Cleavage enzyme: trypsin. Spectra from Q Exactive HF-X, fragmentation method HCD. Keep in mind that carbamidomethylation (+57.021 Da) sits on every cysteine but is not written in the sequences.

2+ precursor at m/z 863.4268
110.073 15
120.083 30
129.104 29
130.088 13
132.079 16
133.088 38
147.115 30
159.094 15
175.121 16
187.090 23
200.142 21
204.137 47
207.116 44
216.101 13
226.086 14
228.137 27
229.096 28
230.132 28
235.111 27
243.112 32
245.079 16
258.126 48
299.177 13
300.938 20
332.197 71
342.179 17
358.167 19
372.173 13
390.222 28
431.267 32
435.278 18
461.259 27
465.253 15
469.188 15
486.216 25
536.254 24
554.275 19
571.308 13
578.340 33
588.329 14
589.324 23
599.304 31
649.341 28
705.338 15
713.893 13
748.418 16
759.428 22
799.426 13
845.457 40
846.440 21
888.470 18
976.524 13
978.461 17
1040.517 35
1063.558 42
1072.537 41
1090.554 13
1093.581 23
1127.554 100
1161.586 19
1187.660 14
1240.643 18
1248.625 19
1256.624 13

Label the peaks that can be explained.
m/z 147.115: y1 +K
m/z 332.197: y3 +GQ
m/z 431.267: y4 +V
m/z 578.340: y5 +F
m/z 1040.517: y9
m/z 1127.554: y10 +S
m/z 1240.643: y11 +L
m/z 258.126: b2 +AW
m/z 372.173: b3 +N
m/z 486.216: b4 +N
m/z 599.304: b5 +L
m/z 129.104: y1-18
m/z 130.088: y1-17
m/z 976.524: y9-64
m/z 1063.558: y10-64
m/z 469.188: b4-17
m/z 230.132: a2
m/z 571.308: a5
m/z 342.179: internal NNL
m/z 120.083: imm(F)
m/z 159.094: imm(W)

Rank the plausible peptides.
AWNNLSSDM[Oxidation]IFVGQK
Probability: 99%
Alternative assignments: nothing close

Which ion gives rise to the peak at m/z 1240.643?
You are looking at y11 at m/z 1240.643, which corresponds to the last 11 residues (LSSDMIFVGQK), charge 1+.

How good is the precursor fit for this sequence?
A theoretical m/z of 863.4169 puts the error at +11.5 ppm.

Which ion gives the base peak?
The peak at m/z 1127.554 comes from y10, that is, the last 10 residues (SSDMIFVGQK), charge 1+.

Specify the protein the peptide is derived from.
Peptidoglycan hydrolase (MX635_13425, A0AAW8RCK6, Carnobacterium divergens), residues 455 to 469; it is shared, with other genes numbering 1.